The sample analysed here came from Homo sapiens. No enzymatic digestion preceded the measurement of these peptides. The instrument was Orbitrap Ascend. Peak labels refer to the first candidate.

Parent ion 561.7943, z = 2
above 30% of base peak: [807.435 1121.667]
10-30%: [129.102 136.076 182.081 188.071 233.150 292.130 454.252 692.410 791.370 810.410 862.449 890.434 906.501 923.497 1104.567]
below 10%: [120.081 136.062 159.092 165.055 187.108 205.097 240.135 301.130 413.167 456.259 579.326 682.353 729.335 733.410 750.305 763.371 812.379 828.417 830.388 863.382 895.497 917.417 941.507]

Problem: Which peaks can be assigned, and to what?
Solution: 136.076: imm. Y, 182.081: y1+, 413.167: b4-H2O+, 579.326: y4+, 682.353: b6-H2O+, 692.410: y5+, 807.435: y6+, 810.410: b7-H2O+, 828.417: b7+, 906.501: y7+, 923.497: b8-H2O+, 941.507: b8+

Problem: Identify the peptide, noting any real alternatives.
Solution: ESVDIRQIY
Estimated confidence: very strong

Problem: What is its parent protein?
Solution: Transcriptional enhancer factor TEF-1 (TEAD1, P28347), residues 255 to 263.

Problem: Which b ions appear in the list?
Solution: b7 and b8.

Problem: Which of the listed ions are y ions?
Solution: y1, y4, y5, y6 and y7.

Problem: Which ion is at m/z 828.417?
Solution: At m/z 828.417: b7+, corresponding to the first 7 residues (ESVDIRQ), charge 1+.